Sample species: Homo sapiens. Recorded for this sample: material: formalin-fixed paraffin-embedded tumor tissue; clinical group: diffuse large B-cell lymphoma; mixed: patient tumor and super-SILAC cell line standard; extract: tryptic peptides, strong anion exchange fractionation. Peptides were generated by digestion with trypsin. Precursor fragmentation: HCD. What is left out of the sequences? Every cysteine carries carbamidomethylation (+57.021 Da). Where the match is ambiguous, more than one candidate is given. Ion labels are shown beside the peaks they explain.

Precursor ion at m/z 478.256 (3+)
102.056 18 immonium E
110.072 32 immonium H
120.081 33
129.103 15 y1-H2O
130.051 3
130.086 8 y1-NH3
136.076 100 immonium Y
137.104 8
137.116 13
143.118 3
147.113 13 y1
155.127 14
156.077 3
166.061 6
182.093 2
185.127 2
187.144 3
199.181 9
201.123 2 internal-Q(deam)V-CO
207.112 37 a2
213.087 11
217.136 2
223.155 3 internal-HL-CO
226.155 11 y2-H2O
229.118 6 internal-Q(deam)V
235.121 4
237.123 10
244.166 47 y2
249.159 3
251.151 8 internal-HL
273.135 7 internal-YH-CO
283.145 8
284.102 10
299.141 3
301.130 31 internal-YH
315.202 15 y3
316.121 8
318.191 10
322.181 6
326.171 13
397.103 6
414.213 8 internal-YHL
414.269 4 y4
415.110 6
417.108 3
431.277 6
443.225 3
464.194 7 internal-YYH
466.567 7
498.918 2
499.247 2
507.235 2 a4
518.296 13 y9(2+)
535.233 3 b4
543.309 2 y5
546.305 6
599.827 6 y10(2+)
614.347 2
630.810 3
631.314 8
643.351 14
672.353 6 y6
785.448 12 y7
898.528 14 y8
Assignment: AYYHLLEQ(deam)VAPK (almost certain, 99%)
Mods: deamidation on Q8; Monoisotopic mass: 1431.7398 Da; Neutral mass: 1431.746 Da; Order not shown by the fragments: A1-Y2